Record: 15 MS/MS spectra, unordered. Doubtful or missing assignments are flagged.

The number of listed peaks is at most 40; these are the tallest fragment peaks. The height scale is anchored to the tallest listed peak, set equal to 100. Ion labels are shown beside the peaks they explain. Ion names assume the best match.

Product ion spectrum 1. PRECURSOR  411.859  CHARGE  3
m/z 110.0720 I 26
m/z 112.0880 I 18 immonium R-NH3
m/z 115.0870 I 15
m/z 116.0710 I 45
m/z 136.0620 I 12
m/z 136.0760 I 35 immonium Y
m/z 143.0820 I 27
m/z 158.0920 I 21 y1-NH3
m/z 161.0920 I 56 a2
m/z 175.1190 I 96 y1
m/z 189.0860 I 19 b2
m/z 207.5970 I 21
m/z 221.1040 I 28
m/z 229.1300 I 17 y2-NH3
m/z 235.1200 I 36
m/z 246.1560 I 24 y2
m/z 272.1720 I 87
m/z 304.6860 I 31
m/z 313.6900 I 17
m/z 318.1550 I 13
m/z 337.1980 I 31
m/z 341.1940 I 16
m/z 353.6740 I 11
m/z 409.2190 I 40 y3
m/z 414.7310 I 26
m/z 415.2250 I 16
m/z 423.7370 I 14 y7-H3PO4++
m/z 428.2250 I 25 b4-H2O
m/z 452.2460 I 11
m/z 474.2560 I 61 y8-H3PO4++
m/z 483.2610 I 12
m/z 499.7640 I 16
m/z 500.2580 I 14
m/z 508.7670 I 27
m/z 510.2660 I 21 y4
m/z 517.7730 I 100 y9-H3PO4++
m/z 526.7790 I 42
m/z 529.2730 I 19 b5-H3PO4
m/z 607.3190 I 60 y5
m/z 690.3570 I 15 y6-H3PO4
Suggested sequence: TSTRT[+79.9663]PTYAR
Match confidence: 80%
Runners-up: TST[+79.9663]RTPTYAR, probability 15%
Same sequence; the site is what is uncertain.
Source protein: RNA polymerase II degradation factor 1 (NCU07282, Q7S985)
Taxon: Neurospora crassa

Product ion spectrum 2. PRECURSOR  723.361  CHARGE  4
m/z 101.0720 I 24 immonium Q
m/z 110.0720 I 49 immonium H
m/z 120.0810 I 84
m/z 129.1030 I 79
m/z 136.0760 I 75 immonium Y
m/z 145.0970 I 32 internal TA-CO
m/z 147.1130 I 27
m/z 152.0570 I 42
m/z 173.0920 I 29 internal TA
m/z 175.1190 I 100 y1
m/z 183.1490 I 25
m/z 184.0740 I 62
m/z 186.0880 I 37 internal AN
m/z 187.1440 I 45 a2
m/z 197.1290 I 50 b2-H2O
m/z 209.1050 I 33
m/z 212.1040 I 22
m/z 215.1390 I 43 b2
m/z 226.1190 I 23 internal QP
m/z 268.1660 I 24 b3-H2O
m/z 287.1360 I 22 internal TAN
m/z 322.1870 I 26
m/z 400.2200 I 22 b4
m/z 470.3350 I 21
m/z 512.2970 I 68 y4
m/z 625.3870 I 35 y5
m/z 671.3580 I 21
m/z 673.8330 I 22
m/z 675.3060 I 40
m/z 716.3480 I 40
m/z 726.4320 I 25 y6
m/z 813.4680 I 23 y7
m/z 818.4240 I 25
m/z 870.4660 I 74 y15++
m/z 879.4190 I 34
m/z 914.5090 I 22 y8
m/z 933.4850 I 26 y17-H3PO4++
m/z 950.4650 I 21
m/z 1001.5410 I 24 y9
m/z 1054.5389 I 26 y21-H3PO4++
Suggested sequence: LTANLTAGGGAGS[+79.9663]PPRQPYSTSTISLHR
Match confidence: 90%
Modifications: phosphorylation on S13
Source protein: non-specific serine/threonine protein kinase (stk-38, Q7SBC1)
Taxon: Neurospora crassa
Order taken from the database: L1-T2, A3-N4, L5-S13, P14-Y19, S25-H27

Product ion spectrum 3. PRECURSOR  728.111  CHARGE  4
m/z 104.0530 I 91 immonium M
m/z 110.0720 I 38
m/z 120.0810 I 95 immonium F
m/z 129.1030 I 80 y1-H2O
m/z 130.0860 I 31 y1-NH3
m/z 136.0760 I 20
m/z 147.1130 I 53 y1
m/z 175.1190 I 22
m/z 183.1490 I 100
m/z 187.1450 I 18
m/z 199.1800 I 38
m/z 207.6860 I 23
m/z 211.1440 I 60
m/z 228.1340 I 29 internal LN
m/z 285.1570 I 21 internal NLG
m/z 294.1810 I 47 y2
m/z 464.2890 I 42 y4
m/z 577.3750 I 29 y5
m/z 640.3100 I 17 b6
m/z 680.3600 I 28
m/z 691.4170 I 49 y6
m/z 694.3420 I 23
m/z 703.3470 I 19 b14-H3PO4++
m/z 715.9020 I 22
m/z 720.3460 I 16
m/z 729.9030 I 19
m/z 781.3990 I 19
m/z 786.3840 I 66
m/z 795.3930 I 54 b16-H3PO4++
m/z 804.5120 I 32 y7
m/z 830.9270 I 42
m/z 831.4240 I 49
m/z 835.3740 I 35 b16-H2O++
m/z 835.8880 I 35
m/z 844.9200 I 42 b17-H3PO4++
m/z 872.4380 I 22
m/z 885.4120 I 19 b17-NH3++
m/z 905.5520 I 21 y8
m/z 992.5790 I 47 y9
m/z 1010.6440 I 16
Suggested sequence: DDGPVRPSS[+79.9663]RGPTTPSVMSTLNLGLFK
Match confidence: 40%
Runners-up: DDGPVRPS[+79.9663]SRGPTTPSVMSTLNLGLFK, probability 35%; DDGPVRPSSRGPTT[+79.9663]PSVMSTLNLGLFK, probability 5%
Same sequence; the site is what is uncertain.
Source protein: Uncharacterized protein (NCU00110, Q7RYL8)
Taxon: Neurospora crassa

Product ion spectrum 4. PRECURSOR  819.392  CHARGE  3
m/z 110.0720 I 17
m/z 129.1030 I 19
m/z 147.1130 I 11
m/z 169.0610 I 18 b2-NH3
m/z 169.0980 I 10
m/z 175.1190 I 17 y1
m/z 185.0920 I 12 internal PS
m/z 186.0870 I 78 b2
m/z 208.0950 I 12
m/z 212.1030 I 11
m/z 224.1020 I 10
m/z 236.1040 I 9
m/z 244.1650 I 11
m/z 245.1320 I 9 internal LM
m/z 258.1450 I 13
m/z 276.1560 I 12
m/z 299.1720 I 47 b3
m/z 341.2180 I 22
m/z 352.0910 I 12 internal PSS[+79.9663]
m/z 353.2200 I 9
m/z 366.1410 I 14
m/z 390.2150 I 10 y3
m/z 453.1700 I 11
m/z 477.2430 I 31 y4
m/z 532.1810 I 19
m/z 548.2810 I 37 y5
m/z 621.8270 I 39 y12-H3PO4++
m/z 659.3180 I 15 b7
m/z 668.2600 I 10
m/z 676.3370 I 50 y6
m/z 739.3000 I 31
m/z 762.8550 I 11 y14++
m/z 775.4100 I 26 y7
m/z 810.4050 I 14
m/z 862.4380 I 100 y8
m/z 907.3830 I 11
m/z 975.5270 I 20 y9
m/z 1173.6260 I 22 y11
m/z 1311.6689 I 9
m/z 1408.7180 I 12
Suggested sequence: GQLMASAATTPSS[+79.9663]PTISVQASTNR
Match confidence: 80%
Runners-up: GQLMASAATTPS[+79.9663]SPTISVQASTNR, probability 5%
Same sequence; the site is what is uncertain.
Source protein: 6-phosphofructo-2-kinase (NCU01728, V5INJ7)
Taxon: Neurospora crassa

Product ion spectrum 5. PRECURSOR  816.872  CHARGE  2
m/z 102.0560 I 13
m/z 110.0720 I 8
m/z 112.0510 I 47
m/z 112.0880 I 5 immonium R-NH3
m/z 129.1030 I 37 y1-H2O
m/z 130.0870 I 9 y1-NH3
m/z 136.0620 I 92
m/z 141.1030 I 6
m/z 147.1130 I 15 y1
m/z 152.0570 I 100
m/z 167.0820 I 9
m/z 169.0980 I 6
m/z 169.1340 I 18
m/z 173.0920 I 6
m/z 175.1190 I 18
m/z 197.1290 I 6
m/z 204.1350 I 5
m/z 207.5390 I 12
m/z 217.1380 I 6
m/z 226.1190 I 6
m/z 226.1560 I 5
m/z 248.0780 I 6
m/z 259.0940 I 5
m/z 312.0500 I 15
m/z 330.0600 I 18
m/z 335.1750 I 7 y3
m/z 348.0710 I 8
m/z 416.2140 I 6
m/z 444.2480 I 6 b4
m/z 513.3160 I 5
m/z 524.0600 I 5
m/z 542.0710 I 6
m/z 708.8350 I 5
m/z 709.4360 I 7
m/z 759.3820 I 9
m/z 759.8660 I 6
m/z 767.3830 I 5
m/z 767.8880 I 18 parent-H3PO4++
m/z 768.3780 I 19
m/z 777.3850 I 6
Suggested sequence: RLSSS[+79.9663]NGTLSTNGMK
Match confidence: 20%
Runners-up: RLSSSNGT[+79.9663]LSTNGMK, probability 10%; RLSS[+79.9663]SNGTLSTNGMK, probability 10%; RLS[+79.9663]SSNGTLSTNGMK, probability 5%
Same sequence; the site is what is uncertain.

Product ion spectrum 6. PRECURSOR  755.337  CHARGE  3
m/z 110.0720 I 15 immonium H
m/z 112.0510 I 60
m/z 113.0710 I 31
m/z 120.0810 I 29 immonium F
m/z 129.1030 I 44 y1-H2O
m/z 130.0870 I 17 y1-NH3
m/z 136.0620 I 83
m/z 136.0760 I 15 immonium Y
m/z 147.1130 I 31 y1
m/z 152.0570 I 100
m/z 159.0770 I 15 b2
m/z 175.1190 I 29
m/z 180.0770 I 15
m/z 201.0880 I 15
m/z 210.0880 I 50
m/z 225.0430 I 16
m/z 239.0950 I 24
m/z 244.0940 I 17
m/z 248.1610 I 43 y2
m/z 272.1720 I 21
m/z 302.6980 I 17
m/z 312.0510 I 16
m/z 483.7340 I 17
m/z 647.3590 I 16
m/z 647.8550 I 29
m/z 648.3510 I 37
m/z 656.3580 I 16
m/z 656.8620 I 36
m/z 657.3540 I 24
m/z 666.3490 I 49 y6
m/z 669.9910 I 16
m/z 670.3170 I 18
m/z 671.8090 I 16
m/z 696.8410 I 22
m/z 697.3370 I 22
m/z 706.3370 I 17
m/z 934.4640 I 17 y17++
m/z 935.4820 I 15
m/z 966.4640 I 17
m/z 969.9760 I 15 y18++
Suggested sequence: ASS[+79.9663]ATGHRPTYSSTNPSSFTK
Match confidence: 45%
Runners-up: ASSATGHRPTYSS[+79.9663]TNPSSFTK, probability 15%; ASSATGHRPTYS[+79.9663]STNPSSFTK, probability 10%; ASSATGHRPTYSST[+79.9663]NPSSFTK, probability 5%
Same sequence; the site is what is uncertain.

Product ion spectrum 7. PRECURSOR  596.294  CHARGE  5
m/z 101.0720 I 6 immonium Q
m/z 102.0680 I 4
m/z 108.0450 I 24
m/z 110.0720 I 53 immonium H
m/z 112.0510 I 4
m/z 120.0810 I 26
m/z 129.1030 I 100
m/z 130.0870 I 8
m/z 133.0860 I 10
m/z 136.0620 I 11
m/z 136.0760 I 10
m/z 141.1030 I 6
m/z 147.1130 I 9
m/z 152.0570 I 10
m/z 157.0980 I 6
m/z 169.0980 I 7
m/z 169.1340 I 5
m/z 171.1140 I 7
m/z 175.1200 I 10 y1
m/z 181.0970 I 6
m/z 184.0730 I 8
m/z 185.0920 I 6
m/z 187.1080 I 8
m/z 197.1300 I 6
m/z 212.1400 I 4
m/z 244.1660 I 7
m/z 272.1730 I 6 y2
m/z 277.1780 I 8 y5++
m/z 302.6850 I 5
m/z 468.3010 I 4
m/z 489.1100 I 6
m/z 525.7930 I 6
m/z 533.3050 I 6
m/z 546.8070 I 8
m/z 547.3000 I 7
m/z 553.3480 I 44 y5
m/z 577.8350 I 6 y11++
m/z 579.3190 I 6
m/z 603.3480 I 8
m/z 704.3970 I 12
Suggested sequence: RSSIHQQQQHNGGPTS[+79.9663]PTSSTKPALPR
Match confidence: 25%
Runners-up: RSS[+79.9663]IHQQQQHNGGPTSPTSSTKPALPR, probability 10%; RS[+79.9663]SIHQQQQHNGGPTSPTSSTKPALPR, probability 10%; RSSIHQQQQHNGGPT[+79.9663]SPTSSTKPALPR, probability 5%
Same sequence; the site is what is uncertain.

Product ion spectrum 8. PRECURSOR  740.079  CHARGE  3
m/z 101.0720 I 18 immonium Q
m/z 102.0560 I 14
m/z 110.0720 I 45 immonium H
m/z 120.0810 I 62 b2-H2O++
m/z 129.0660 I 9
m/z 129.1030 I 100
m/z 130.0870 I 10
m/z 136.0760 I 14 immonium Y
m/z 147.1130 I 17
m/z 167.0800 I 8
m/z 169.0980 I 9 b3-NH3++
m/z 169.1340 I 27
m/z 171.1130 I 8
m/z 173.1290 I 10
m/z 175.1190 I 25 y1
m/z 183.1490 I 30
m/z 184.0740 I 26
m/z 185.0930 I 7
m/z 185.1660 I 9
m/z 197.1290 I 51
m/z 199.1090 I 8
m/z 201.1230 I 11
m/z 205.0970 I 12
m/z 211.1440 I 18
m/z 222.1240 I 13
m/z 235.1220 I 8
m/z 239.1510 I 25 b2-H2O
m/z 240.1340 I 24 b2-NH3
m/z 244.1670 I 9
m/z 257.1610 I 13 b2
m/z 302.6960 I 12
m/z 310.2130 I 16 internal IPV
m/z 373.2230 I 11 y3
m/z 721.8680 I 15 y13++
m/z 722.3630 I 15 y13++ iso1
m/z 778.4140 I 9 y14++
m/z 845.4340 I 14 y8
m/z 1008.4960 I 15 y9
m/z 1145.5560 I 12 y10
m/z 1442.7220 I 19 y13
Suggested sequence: KQPIPVLPTVHYNMGGIPTR
Match confidence: 90%
Modifications: none
Source protein: Succinate dehydrogenase [ubiquinone] flavoprotein subunit, mitochondrial (tca-12, A7UWT5)
Taxon: Neurospora crassa
Order taken from the database: K1-Q2, P3-V6, P8-V10, N13-I17, P18-T19

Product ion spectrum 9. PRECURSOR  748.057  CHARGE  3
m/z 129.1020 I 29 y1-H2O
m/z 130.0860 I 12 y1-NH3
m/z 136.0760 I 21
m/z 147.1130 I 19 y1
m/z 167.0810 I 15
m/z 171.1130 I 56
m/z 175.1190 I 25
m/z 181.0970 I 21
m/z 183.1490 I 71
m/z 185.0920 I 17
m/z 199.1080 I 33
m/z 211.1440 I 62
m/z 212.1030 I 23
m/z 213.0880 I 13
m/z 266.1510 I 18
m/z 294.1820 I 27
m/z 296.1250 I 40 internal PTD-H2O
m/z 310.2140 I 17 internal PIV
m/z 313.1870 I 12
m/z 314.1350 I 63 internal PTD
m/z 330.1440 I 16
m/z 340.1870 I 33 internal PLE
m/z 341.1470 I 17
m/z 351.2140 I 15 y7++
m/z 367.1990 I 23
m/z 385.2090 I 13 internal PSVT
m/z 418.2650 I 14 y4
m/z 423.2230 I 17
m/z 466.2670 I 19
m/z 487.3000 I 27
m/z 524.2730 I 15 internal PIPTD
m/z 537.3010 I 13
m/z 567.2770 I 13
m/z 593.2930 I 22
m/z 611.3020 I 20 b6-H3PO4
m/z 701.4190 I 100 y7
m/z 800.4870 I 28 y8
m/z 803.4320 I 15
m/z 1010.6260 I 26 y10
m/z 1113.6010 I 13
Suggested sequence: STT[+79.9663]PLEPIPTDPIVPSVTVAK
Match confidence: 40%
Runners-up: S[+79.9663]TTPLEPIPTDPIVPSVTVAK, probability 30%; ST[+79.9663]TPLEPIPTDPIVPSVTVAK, probability 10%; STTPLEPIPT[+79.9663]DPIVPSVTVAK, probability 10%
Same sequence; the site is what is uncertain.
Source protein: CAP-Gly domain-containing protein (NCU07400, Q7S1L4)
Taxon: Neurospora crassa

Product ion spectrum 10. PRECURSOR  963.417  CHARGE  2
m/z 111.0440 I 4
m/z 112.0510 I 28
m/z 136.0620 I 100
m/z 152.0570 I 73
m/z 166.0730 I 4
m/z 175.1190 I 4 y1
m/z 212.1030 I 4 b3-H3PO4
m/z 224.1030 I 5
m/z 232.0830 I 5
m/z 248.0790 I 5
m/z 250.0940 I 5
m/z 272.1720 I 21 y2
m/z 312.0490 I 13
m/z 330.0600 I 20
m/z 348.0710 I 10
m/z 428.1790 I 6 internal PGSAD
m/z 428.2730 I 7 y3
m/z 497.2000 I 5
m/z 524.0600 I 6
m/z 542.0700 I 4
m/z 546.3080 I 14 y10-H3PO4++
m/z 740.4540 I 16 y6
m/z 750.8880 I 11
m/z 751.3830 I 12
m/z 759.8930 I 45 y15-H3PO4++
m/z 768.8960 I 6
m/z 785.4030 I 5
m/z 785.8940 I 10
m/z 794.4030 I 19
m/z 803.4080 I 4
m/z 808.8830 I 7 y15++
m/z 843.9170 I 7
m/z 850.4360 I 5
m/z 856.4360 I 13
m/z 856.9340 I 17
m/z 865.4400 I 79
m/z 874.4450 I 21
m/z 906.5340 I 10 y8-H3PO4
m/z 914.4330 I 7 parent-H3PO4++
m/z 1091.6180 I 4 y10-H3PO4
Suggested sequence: AAS[+79.9663]PGSADNAPS[+79.9663]PSKRPR
Match confidence: 90%
Modifications: phosphorylation on S3 and phosphorylation on S12
Source protein: SOM1 protein (NCU05791, V5IKI4)
Taxon: Neurospora crassa
Order taken from the database: A1-S3, P4-S12, P13-K15

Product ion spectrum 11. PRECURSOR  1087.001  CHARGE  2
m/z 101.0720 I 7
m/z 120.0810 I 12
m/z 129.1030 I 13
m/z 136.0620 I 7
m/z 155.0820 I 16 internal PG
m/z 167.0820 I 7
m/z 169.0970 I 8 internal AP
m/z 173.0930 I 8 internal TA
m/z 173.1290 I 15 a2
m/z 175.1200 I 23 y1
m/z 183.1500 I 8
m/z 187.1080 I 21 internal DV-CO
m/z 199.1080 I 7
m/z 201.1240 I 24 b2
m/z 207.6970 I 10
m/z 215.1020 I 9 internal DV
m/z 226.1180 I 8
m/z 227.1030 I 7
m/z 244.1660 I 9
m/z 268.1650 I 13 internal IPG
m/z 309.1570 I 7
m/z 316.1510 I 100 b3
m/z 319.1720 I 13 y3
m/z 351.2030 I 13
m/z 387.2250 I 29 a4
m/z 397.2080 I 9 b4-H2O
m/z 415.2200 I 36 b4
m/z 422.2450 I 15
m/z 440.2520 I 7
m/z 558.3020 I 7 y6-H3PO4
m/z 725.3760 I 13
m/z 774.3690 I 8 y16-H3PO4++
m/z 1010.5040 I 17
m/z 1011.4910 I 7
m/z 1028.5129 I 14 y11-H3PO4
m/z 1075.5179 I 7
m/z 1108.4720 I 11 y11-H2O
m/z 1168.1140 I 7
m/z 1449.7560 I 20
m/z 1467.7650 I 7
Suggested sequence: SLDVIPGLT[+79.9663]APNSTAGS[+79.9663]ISGR
Match confidence: 70%

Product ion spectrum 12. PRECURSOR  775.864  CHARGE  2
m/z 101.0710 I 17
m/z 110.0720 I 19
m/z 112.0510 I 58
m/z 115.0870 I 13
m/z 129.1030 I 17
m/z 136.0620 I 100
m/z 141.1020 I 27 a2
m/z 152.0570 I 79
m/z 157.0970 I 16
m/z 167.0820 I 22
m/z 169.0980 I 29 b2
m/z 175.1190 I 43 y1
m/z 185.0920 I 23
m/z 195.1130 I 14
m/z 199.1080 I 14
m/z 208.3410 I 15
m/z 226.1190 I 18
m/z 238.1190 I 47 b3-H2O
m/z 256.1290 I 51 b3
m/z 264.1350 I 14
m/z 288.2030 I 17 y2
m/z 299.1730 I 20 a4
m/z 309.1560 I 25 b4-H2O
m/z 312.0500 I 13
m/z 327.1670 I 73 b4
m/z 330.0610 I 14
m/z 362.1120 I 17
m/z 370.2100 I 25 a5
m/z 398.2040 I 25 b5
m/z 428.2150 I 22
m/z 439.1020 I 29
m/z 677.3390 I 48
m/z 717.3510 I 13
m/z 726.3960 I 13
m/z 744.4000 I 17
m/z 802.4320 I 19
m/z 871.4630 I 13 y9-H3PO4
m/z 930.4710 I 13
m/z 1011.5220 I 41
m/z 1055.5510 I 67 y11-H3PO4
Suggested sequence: APSAAPSPAAS[+79.9663]STSLR
Match confidence: 35%
Runners-up: APSAAPSPAASS[+79.9663]TSLR, probability 25%; APSAAPSPAASSTS[+79.9663]LR, probability 15%; APSAAPS[+79.9663]PAASSTSLR, probability 5%
Same sequence; the site is what is uncertain.
Source protein: Inclusion body clearance protein iml2 (iml2, Q7SA06)
Taxon: Neurospora crassa

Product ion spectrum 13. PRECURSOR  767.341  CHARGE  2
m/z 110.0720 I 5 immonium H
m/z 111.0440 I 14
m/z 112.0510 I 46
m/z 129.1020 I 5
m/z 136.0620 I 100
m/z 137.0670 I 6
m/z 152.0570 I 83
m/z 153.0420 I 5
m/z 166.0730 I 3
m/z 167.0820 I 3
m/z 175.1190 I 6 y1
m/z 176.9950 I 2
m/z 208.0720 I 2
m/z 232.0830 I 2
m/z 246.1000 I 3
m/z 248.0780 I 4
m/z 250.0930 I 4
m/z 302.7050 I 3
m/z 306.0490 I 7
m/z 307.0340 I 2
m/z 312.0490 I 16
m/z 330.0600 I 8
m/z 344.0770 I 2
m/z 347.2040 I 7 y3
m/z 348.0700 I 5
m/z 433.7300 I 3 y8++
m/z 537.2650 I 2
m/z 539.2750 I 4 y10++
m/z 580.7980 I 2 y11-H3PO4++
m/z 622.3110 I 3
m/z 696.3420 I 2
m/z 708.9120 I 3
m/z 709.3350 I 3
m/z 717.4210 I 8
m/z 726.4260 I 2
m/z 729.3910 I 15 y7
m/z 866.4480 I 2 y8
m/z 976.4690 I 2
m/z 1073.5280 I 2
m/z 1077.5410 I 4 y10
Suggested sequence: SSTT[+79.9663]PNHPVADATR
Match confidence: 70%
Runners-up: S[+79.9663]STTPNHPVADATR, probability 15%
Same sequence; the site is what is uncertain.
Source protein: Uncharacterized protein (NCU01908, Q7SH98)
Taxon: Neurospora crassa

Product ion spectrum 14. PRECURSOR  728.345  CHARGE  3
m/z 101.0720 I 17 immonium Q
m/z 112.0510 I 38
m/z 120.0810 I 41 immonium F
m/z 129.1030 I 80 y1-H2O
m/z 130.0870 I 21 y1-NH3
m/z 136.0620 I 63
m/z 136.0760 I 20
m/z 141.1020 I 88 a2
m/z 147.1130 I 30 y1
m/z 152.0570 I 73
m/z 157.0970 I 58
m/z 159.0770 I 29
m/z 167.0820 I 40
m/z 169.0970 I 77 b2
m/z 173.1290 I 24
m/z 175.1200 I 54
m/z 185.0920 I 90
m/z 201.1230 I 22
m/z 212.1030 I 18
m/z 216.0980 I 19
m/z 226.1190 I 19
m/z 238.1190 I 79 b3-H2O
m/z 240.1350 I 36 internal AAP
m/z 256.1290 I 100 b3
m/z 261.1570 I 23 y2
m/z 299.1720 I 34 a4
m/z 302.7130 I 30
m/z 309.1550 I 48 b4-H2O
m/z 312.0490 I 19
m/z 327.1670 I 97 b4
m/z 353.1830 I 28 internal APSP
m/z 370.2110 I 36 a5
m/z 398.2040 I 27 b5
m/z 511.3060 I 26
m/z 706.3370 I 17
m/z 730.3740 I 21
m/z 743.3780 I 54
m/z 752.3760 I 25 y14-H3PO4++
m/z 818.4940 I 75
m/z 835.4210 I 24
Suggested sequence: APSAAPSPAAS[+79.9663]STSLRDQFNK
Match confidence: 25%
Runners-up: APSAAPSPAASS[+79.9663]TSLRDQFNK, probability 25%; APSAAPSPAASSTS[+79.9663]LRDQFNK, probability 20%; APSAAPSPAASST[+79.9663]SLRDQFNK, probability 15%
Same sequence; the site is what is uncertain.

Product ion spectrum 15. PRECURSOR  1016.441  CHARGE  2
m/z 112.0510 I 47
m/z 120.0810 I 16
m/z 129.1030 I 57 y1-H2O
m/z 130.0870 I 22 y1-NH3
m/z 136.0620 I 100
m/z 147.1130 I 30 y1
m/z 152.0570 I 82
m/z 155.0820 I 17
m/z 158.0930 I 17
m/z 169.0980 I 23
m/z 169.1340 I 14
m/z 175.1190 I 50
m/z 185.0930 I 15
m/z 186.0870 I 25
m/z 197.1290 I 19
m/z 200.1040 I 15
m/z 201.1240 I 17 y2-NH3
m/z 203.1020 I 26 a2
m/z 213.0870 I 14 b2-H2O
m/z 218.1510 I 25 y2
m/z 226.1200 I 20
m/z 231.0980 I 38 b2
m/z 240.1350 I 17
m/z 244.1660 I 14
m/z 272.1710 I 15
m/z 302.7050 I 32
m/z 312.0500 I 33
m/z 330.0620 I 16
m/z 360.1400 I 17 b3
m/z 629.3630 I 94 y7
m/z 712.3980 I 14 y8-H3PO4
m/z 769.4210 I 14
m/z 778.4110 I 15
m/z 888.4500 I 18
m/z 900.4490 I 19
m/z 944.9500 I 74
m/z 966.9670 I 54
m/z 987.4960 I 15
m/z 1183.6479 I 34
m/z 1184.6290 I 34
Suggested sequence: TEETATS[+79.9663]AHLTT[+79.9663]PGGSLAK
Match confidence: 30%
Runners-up: TEETATSAHLT[+79.9663]T[+79.9663]PGGSLAK, probability 20%; TEET[+79.9663]ATSAHLTT[+79.9663]PGGSLAK, probability 15%; TEETAT[+79.9663]SAHLTT[+79.9663]PGGSLAK, probability 15%
Same sequence; the site is what is uncertain.

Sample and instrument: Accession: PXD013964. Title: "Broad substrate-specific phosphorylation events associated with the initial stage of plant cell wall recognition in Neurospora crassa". The biological source of the sample is Neurospora crassa. The proteins underwent trypsin digestion. Instrument: Q Exactive.